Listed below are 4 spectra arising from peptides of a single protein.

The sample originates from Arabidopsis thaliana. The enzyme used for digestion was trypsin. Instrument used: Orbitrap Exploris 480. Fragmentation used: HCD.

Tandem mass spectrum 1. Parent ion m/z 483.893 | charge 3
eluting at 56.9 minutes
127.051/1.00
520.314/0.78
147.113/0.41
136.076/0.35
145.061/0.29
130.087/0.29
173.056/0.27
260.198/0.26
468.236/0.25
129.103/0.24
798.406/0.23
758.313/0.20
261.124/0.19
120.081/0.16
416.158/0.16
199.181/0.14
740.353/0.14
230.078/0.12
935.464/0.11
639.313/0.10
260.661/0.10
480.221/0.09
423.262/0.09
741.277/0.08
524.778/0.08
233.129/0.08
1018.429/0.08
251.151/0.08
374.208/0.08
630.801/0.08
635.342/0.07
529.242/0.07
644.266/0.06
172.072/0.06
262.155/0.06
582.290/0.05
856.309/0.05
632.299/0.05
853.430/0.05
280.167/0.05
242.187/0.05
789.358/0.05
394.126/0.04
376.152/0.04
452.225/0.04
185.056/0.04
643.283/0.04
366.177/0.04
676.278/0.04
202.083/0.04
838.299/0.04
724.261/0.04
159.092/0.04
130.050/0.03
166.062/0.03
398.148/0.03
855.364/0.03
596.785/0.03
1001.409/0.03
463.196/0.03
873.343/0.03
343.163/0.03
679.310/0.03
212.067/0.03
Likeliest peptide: GDNDLHYDPYIK (confident, 99%)
Peak identities:
127.051/1.00 (unknown)
520.314/0.78 (y4)
147.113/0.41 (y1)
136.076/0.35 (imm Y)
145.061/0.29 (a2)
130.087/0.29 (y1-NH3)
173.056/0.27 (b2)
260.198/0.26 (y2)
468.236/0.25 (y7(2+))
129.103/0.24 (y1-H2O)
798.406/0.23 (y6)
758.313/0.20 (unknown)
261.124/0.19 (int(PY))
120.081/0.16 (unknown)
416.158/0.16 (int(HYD))
199.181/0.14 (unknown)
740.353/0.14 (unknown)
230.078/0.12 (int(DN))
935.464/0.11 (y7)
639.313/0.10 (y10(2+))
260.661/0.10 (y4(2+))
480.221/0.09 (int(NDLH))
423.262/0.09 (y3)
741.277/0.08 (unknown)
524.778/0.08 (y8(2+))
233.129/0.08 (int(PY-CO))
1018.429/0.08 (unknown)
251.151/0.08 (int(LH))
374.208/0.08 (int(PYI))
630.801/0.08 (y10-NH3(2+))
635.342/0.07 (y5)
529.242/0.07 (int(DLHY))
644.266/0.06 (unknown)
172.072/0.06 (unknown)
262.155/0.06 (unknown)
582.290/0.05 (y9(2+))
856.309/0.05 (unknown)
632.299/0.05 (unknown)
853.430/0.05 (unknown)
280.167/0.05 (unknown)
242.187/0.05 (y2-H2O)
789.358/0.05 (unknown)
394.126/0.04 (unknown)
376.152/0.04 (int(YDP))
452.225/0.04 (unknown)
185.056/0.04 (unknown)
643.283/0.04 (b11-H2O(2+))
366.177/0.04 (int(DLH))
676.278/0.04 (unknown)
202.083/0.04 (int(DN-CO))
838.299/0.04 (unknown)
724.261/0.04 (unknown)
159.092/0.04 (unknown)
130.050/0.03 (unknown)
166.062/0.03 (unknown)
398.148/0.03 (unknown)
855.364/0.03 (unknown)
596.785/0.03 (unknown)
1001.409/0.03 (unknown)
463.196/0.03 (unknown)
873.343/0.03 (unknown)
343.163/0.03 (int(NDL))
679.310/0.03 (unknown)
212.067/0.03 (unknown)

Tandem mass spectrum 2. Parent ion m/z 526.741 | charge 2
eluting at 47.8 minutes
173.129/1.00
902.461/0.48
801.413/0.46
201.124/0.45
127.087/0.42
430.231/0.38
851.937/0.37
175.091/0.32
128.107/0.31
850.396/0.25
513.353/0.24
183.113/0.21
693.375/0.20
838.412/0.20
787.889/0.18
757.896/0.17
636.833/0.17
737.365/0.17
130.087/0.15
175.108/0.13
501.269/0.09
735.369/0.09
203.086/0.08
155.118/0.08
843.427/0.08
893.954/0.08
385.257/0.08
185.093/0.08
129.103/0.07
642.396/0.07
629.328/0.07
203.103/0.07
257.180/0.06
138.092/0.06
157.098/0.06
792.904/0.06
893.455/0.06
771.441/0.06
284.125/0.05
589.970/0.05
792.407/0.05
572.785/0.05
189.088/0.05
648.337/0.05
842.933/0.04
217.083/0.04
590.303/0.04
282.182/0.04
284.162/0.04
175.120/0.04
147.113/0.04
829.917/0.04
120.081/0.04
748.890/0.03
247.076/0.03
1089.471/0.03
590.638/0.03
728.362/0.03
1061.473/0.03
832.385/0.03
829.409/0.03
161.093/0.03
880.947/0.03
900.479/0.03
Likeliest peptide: AMDSFAPGEK (confident, 99%)
Peak identities:
173.129/1.00 (unknown)
902.461/0.48 (unknown)
801.413/0.46 (unknown)
201.124/0.45 (unknown)
127.087/0.42 (unknown)
430.231/0.38 (y4)
851.937/0.37 (unknown)
175.091/0.32 (a2)
128.107/0.31 (unknown)
850.396/0.25 (y8)
513.353/0.24 (unknown)
183.113/0.21 (unknown)
693.375/0.20 (unknown)
838.412/0.20 (unknown)
787.889/0.18 (unknown)
757.896/0.17 (unknown)
636.833/0.17 (unknown)
737.365/0.17 (unknown)
130.087/0.15 (y1-NH3)
175.108/0.13 (unknown)
501.269/0.09 (y5)
735.369/0.09 (y7)
203.086/0.08 (b2)
155.118/0.08 (unknown)
843.427/0.08 (unknown)
893.954/0.08 (unknown)
385.257/0.08 (unknown)
185.093/0.08 (unknown)
129.103/0.07 (y1-H2O)
642.396/0.07 (unknown)
629.328/0.07 (unknown)
203.103/0.07 (unknown)
257.180/0.06 (unknown)
138.092/0.06 (unknown)
157.098/0.06 (unknown)
792.904/0.06 (unknown)
893.455/0.06 (unknown)
771.441/0.06 (unknown)
284.125/0.05 (unknown)
589.970/0.05 (unknown)
792.407/0.05 (unknown)
572.785/0.05 (unknown)
189.088/0.05 (unknown)
648.337/0.05 (y6)
842.933/0.04 (unknown)
217.083/0.04 (unknown)
590.303/0.04 (unknown)
282.182/0.04 (unknown)
284.162/0.04 (unknown)
175.120/0.04 (unknown)
147.113/0.04 (y1)
829.917/0.04 (unknown)
120.081/0.04 (imm F)
748.890/0.03 (unknown)
247.076/0.03 (unknown)
1089.471/0.03 (unknown)
590.638/0.03 (unknown)
728.362/0.03 (unknown)
1061.473/0.03 (unknown)
832.385/0.03 (y8-H2O)
829.409/0.03 (unknown)
161.093/0.03 (unknown)
880.947/0.03 (unknown)
900.479/0.03 (unknown)

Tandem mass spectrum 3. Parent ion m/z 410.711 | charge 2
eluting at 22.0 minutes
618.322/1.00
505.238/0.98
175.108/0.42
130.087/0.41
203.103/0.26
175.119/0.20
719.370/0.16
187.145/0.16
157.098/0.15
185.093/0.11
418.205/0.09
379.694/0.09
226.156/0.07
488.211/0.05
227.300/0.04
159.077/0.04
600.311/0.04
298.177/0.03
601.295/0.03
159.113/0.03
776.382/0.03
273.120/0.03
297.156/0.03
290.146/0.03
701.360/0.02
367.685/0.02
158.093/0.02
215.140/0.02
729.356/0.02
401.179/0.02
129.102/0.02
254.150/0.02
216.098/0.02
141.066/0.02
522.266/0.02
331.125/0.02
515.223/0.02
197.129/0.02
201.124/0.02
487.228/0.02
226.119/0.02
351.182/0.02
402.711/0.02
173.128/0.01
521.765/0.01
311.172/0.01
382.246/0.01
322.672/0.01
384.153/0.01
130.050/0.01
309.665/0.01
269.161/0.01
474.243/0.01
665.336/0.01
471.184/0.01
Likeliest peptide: TTISQDR (confident, 99%)
Peak identities:
618.322/1.00 (y5)
505.238/0.98 (y4)
175.108/0.42 (a2)
130.087/0.41 (unknown)
203.103/0.26 (b2)
175.119/0.20 (y1)
719.370/0.16 (y6)
187.145/0.16 (int(TI-CO))
157.098/0.15 (unknown)
185.093/0.11 (b2-H2O)
418.205/0.09 (y3)
379.694/0.09 (unknown)
226.156/0.07 (unknown)
488.211/0.05 (y4-NH3)
227.300/0.04 (unknown)
159.077/0.04 (unknown)
600.311/0.04 (y5-H2O)
298.177/0.03 (b3-H2O)
601.295/0.03 (y5-NH3)
159.113/0.03 (unknown)
776.382/0.03 (unknown)
273.120/0.03 (y2-NH3)
297.156/0.03 (unknown)
290.146/0.03 (y2)
701.360/0.02 (y6-H2O)
367.685/0.02 (unknown)
158.093/0.02 (y1-NH3)
215.140/0.02 (int(TI))
729.356/0.02 (unknown)
401.179/0.02 (y3-NH3)
129.102/0.02 (unknown)
254.150/0.02 (unknown)
216.098/0.02 (int(SQ))
141.066/0.02 (unknown)
522.266/0.02 (unknown)
331.125/0.02 (int(SQD))
515.223/0.02 (unknown)
197.129/0.02 (int(TI-H2O))
201.124/0.02 (int(IS))
487.228/0.02 (y4-H2O)
226.119/0.02 (unknown)
351.182/0.02 (y6-H2O(2+))
402.711/0.02 (unknown)
173.128/0.01 (int(IS-CO))
521.765/0.01 (unknown)
311.172/0.01 (unknown)
382.246/0.01 (unknown)
322.672/0.01 (unknown)
384.153/0.01 (unknown)
130.050/0.01 (unknown)
309.665/0.01 (y5(2+))
269.161/0.01 (unknown)
474.243/0.01 (unknown)
665.336/0.01 (unknown)
471.184/0.01 (unknown)

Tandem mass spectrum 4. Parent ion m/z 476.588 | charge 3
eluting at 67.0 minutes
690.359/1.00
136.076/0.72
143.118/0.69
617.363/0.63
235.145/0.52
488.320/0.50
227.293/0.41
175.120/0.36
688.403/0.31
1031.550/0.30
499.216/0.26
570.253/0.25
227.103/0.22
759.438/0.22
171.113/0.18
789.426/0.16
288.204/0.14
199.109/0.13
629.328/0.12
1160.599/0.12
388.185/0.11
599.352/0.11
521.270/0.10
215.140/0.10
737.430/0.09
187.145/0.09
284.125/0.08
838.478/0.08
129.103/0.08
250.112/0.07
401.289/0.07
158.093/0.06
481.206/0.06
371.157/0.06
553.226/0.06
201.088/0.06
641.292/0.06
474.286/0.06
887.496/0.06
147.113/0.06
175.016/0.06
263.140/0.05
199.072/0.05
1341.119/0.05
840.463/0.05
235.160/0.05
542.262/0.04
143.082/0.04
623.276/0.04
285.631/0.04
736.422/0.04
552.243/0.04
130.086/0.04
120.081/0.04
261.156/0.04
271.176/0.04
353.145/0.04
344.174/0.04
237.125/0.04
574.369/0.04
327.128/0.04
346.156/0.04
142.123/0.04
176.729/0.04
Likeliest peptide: AVPEGSQAAESLLR (confident, 99%)
Peak identities:
690.359/1.00 (unknown)
136.076/0.72 (unknown)
143.118/0.69 (a2)
617.363/0.63 (y5)
235.145/0.52 (unknown)
488.320/0.50 (y4)
227.293/0.41 (unknown)
175.120/0.36 (y1)
688.403/0.31 (y6)
1031.550/0.30 (y10)
499.216/0.26 (int(PEGSQ))
570.253/0.25 (int(PEGSQA))
227.103/0.22 (unknown)
759.438/0.22 (y7)
171.113/0.18 (b2)
789.426/0.16 (unknown)
288.204/0.14 (y2)
199.109/0.13 (unknown)
629.328/0.12 (y12(2+))
1160.599/0.12 (y11)
388.185/0.11 (unknown)
599.352/0.11 (y5-H2O)
521.270/0.10 (unknown)
215.140/0.10 (unknown)
737.430/0.09 (unknown)
187.145/0.09 (unknown)
284.125/0.08 (int(PEG))
838.478/0.08 (unknown)
129.103/0.08 (unknown)
250.112/0.07 (unknown)
401.289/0.07 (y3)
158.093/0.06 (y1-NH3)
481.206/0.06 (unknown)
371.157/0.06 (int(PEGS))
553.226/0.06 (unknown)
201.088/0.06 (unknown)
641.292/0.06 (unknown)
474.286/0.06 (unknown)
887.496/0.06 (y8)
147.113/0.06 (unknown)
175.016/0.06 (unknown)
263.140/0.05 (unknown)
199.072/0.05 (unknown)
1341.119/0.05 (unknown)
840.463/0.05 (unknown)
235.160/0.05 (unknown)
542.262/0.04 (unknown)
143.082/0.04 (unknown)
623.276/0.04 (unknown)
285.631/0.04 (unknown)
736.422/0.04 (unknown)
552.243/0.04 (unknown)
130.086/0.04 (unknown)
120.081/0.04 (unknown)
261.156/0.04 (unknown)
271.176/0.04 (y2-NH3)
353.145/0.04 (unknown)
344.174/0.04 (unknown)
237.125/0.04 (unknown)
574.369/0.04 (unknown)
327.128/0.04 (unknown)
346.156/0.04 (unknown)
142.123/0.04 (unknown)
176.729/0.04 (unknown)

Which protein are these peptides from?
Acetyl-coenzyme A carboxylase carboxyl transferase subunit beta, chloroplastic (accD, P56765).

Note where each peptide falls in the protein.
AMDSFAPGEK (24-33), TTISQDR (34-40), GDNDLHYDPYIK (133-144), AVPEGSQAAESLLR (443-456).

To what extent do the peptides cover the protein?
The protein has 488 residues and they cover 43 of them (9%).